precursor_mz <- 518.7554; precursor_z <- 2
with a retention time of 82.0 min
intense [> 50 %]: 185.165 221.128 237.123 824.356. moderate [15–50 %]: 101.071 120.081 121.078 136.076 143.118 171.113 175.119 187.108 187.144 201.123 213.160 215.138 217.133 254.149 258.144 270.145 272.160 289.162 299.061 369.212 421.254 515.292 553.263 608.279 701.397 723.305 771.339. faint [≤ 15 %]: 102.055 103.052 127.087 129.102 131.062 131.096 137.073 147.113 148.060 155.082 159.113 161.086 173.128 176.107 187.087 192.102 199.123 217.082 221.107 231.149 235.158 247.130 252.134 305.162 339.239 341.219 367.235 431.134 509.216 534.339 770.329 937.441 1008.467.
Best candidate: VITDGFDGGR (prob. 99%)
PTMs: none
Chemical formula: C44H69N13O16
Error: -2.2 ppm
Bond coverage: 6 of 9
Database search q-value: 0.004
From protein: Rhodanese domain-containing protein (LOC112291749, A0A2K1JG14)
Residues the ladder does not order: G5-D7
Peak labels:
- 185.165: a2
- 824.356: y8
- 608.279: y6
- 213.160: b2
- 289.162: y3
- 120.081: imm(F)
- 175.119: y1
- 723.305: y7
- 937.441: y9

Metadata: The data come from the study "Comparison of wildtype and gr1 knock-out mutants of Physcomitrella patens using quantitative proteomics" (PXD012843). The origin of the sample is Physcomitrium patens. Sample conditions: material: protonema; treatment: high light; time: 1 h; mixed genotypes: wild type background (plastid roGFP2 sensor line) and gr1 knockout. Proteolytic enzyme: trypsin. Fragment spectra were generated by HCD and measured on Q Exactive.